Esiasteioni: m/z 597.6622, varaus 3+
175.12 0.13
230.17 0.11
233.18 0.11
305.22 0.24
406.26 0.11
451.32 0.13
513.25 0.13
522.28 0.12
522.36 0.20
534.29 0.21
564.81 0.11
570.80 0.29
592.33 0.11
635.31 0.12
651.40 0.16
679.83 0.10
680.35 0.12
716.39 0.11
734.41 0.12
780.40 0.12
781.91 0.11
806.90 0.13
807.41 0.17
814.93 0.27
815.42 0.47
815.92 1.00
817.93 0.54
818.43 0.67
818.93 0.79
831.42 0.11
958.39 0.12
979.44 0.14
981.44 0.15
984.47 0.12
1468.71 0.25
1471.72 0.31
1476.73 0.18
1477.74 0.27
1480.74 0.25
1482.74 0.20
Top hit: [TMTpro]-TGAEGAVLDEAK[TMTpro] and a sodium ion in place of a proton (+21.982 Da), position not fixed by the fragments [0.40]
Measured neutral mass: 1789.965 Da
Peaks accounted for:
m/z 451.32: y1
m/z 522.36: y2
m/z 651.40: y3
m/z 564.81: y8^2+
m/z 406.26: b1
m/z 305.22: tag ion

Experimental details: Organism of origin: Homo sapiens. The sample: run type: fraction series; material: spinal cord tissue; extract: high-pH reversed-phase peptide fraction; fraction: 54. Protein digestion was performed with trypsin. Fragment spectra were generated by HCD and measured on Orbitrap Astral.